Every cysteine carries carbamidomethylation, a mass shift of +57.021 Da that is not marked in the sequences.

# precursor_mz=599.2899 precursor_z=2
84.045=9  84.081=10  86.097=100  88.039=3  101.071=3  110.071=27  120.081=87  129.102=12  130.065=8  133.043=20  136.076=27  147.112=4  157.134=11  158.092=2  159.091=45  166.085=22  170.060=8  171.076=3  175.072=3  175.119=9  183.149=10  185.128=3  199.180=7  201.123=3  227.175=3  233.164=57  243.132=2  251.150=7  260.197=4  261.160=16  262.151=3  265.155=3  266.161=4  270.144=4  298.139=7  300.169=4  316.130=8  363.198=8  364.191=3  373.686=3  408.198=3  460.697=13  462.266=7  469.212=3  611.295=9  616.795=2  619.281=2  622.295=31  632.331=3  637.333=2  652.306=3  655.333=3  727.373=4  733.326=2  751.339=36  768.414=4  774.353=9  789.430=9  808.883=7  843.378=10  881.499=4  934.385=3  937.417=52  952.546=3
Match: FLWECVTSR
Chance of being right: 99%
Mods: only the fixed ones
Molecular formula: C54H80N14O15S
Calculated mass: 1196.5648 Da
Precursor mass error: +0.3 ppm
Share of listed intensity explained: 65%
Protein: DNA repair and recombination protein RAD54-like (RAD54L, Q92698)
Organism: Homo sapiens
Measured neutral mass: 1196.565 Da
Matched peaks: Imm-E-18 at 84.045, Imm-L/I at 86.097, Imm-F at 120.081, Imm-C(cam) at 133.043, y1-17 at 158.092, Imm-W at 159.091, y1 at 175.119, internal VT at 201.123, a2 at 233.164, b2 at 261.160, y2 at 262.151, internal LW at 300.169, internal WE at 316.130, y3 at 363.198, y7-17^2 at 460.697, y4 at 462.266, y7^2 at 469.212, y5 at 622.295, y6-18 at 733.326, y6 at 751.339, y7 at 937.417

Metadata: Sample: Homo sapiens. Sample conditions: strain: K562; treatment: none (nuclear proteome); extract: nuclear extract, FASP digest; method: label-free, SAX fractionation; fraction: SAX pH 6. Digestion: trypsin. How were the ions fragmented? By HCD.